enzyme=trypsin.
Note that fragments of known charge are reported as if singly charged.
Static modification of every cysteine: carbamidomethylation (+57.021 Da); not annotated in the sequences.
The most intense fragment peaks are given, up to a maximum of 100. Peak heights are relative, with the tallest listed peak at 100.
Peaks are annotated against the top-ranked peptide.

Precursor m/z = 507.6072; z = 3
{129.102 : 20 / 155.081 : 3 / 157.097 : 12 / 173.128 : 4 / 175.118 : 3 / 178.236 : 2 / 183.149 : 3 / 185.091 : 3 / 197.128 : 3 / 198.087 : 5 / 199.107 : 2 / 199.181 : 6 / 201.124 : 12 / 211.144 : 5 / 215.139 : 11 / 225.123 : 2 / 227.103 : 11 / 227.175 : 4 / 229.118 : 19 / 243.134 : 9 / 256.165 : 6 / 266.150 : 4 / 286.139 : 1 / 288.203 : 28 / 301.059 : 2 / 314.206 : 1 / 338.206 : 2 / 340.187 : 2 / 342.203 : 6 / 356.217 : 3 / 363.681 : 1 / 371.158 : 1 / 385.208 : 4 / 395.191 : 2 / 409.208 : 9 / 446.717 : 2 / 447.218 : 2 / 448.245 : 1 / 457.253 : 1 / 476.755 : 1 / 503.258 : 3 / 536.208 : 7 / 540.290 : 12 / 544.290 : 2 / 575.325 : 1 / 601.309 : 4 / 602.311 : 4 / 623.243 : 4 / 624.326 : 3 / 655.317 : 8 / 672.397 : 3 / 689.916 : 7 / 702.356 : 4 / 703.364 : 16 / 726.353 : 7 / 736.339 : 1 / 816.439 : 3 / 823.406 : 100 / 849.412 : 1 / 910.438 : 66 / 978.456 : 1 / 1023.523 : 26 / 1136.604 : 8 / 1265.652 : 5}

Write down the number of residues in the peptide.
A total of 14 residues.

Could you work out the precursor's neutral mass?
1519.800 Da [(m/z − 1.00728) × 3].

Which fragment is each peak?
a2 129.10; b2 157.10; int LS-CO 173.13; y1 175.12; int SP 185.09; int IL-CO 199.18; int LS 201.12; int EI-CO 215.14; int EI-H2O 225.12; int IL 227.18; int VE 229.12; int EI 243.13; b3 256.17; y2 288.20; int ILS 314.21; int EIL-H2O 338.21; int VEI 342.20; int EIL 356.22; y6^2+ 363.68; int SPAD 371.16; b4 385.21; y8-H2O^2+ 446.72; y8-H2O^2+ 13C 447.22; y9-H2O^2+ 503.26; int PADHD 536.21; y4 540.29; y11-H2O^2+ 624.33; y5 655.32; y6 726.35; y7 823.41; y8 910.44; y9 1023.52; y10 1136.60; y11 1265.65

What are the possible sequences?
GVVEILSPADHDIR
Confidence: 0.99
Alternative assignments: nothing close

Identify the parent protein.
SFRICE_000875 (SFRICE_000875, A0A2H1VWQ8, Spodoptera frugiperda), residues 630 to 643 (not unique: other genes encoding it, 2).

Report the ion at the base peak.
It is y7 at m/z 823.406: the last 7 residues (PADHDIR), charge 1+.

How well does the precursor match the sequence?
Calc. m/z 507.6071, error +0.2 ppm.